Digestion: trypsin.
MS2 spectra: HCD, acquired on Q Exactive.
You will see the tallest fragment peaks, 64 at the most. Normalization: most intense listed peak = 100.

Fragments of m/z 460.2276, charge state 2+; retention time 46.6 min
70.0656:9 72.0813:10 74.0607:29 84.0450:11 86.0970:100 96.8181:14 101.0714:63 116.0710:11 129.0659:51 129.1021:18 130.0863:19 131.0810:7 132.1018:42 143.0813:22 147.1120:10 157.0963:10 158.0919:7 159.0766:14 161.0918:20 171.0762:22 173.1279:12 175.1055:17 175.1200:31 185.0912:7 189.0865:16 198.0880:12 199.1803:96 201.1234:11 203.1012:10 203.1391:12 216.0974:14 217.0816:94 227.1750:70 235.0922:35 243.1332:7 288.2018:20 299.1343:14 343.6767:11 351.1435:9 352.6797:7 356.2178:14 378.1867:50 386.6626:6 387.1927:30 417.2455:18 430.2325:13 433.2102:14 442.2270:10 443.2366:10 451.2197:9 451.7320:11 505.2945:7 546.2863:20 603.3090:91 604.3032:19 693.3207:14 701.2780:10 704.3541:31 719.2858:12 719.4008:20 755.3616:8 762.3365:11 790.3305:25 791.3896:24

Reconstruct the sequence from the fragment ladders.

The precursor sits at m/z 460.2276 with charge 2+, so the neutral mass is 918.441 Da.

Reading from the C-terminal end, the y series starts at water plus a proton (19.018):
y1 175.1200: +156.1022 = R
y2 288.2018: +113.0818 = L/I
y3 417.2455: +129.0437 = E
y4 546.2863: +129.0408 = E
y5 603.3090: +57.0227 = G
y6 704.3541: +101.0451 = T
y7 791.3896: +87.0355 = S
From the last y ion to the whole peptide (MH+): 128.06 = a mass that would fit Q, or A + G

b ladder as read from the N-terminus, with a proton (1.007) as the base:
b 129.0659: +128.0586 = a mass that would fit Q, or A + G
b 216.0974: +87.0315 = S

What the steps support is {128.0586}STGEELR; they leave the rest open. L = Leu or Ile.

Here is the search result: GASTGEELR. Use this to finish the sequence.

Gap 128.0586 -> GA (128.059)
Its calculated mass is 918.441 Da, and the precursor gives 918.441.

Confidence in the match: confident, 99%
What each peak is:
imm(L/I): 86.0970
y(5): 603.3090
a(2): 101.0714
b(2): 129.0659
y(1): 175.1200
y(6): 704.3541
y(7)-H2O^2+: 387.1927
imm(T): 74.0607
y(7): 791.3896
y(4): 546.2863
y(2): 288.2018
y(3): 417.2455
b(4)-H2O: 299.1343
b(3): 216.0974
b(3)-H2O: 198.0880
imm(E-H2O): 84.0450
y(6)-H2O^2+: 343.6767
precursor-H2O^2+: 451.2197
y(6)^2+: 352.6797
y(1)-NH3: 158.0919